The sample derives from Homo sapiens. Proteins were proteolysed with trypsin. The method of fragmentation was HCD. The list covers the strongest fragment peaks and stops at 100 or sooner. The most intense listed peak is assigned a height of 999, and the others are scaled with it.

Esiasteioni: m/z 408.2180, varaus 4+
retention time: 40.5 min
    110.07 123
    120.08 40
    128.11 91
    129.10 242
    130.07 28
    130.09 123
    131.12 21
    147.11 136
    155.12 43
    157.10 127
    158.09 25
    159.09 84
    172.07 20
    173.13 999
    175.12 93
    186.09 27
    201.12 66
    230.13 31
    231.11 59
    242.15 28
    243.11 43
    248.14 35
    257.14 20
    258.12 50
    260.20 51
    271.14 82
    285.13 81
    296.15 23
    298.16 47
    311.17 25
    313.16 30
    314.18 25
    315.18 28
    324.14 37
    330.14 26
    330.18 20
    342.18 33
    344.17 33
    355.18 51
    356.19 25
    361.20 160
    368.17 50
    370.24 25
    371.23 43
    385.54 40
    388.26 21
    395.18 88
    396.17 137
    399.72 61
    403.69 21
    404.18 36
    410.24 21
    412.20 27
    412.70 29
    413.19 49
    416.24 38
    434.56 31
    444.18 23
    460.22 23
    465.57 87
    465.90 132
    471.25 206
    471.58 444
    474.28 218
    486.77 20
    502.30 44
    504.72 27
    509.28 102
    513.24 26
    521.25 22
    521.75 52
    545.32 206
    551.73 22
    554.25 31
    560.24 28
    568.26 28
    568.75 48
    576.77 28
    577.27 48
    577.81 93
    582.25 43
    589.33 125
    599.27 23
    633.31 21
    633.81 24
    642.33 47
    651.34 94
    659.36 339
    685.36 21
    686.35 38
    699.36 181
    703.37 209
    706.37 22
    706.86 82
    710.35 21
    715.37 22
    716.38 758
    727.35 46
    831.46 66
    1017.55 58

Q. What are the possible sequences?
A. SIQFHWKNSNQIK [0.99]

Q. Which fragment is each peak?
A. 110.07 (imm H), 120.08 (imm F), 129.10 (y1-18), 130.09 (y1-17), 147.11 (y1), 159.09 (imm W), 173.13 (a2), 201.12 (b2), 260.20 (y2), 298.16 (b5-18^2+), 311.17 (b3-18), 330.14 (internal SNQ), 356.19 (internal NQI), 370.24 (y3-18), 371.23 (y3-17), 385.54 (y9^3+), 388.26 (y3), 413.19 (internal QFH), 416.24 (y7^2+), 434.56 (y10^3+), 502.30 (y4), 509.28 (y8^2+), 589.33 (y5), 599.27 (internal QFHW), 642.33 (y10-18^2+), 651.34 (y10^2+), 685.36 (y6-18), 686.35 (y6-17), 703.37 (y6), 706.37 (y11-18^2+), 706.86 (y11-17^2+), 715.37 (y11^2+), 831.46 (y7), 1017.55 (y8)

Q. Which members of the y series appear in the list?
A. y1, y2, y3, y4, y5, y6, y7, y8, y9, y10 and y11.

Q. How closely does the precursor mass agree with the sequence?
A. Calc. m/z 408.2179, error +0.3 ppm.